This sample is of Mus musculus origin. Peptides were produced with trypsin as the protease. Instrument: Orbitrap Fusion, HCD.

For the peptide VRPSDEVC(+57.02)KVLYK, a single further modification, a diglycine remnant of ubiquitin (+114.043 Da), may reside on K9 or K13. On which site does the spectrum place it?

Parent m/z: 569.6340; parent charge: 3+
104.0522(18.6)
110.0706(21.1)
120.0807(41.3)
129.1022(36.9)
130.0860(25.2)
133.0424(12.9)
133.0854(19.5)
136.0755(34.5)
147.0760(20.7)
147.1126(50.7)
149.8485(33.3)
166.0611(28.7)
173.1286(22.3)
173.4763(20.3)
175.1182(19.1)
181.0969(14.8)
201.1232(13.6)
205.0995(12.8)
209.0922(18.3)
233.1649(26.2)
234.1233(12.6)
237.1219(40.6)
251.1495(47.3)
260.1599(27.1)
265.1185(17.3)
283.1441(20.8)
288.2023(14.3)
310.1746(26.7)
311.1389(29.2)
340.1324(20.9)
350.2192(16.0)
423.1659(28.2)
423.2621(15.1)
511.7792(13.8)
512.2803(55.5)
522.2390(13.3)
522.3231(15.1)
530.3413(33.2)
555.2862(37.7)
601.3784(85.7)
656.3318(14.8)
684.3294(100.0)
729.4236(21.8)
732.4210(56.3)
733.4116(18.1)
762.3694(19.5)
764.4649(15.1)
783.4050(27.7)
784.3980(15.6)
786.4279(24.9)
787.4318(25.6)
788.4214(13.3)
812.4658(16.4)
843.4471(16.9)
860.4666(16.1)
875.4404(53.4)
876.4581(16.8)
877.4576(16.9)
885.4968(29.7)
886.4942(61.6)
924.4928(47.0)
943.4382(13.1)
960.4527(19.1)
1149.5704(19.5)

The site is K9: VRPSDEVC(+57.02)K(+114.04)VLYK. The ions y1 at 147.1126, y3 at 423.2621 and y4 at 522.3231 fit K9 and not K13.

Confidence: 99%
Ion assignments: b2-NH3^2+ 120.0807, y1-H2O 129.1022, y1-NH3 130.0860, imm. C(cam) 133.0424, imm. Y 136.0755, y2-NH3^2+ 147.0760, y1 147.1126, y2 310.1746, y3 423.2621, y7^2+ 512.2803, y4 522.3231, b5 555.2862, a6 656.3318, b6 684.3294, y5 764.4649, b7 783.4050, y6 924.4928, b8 943.4382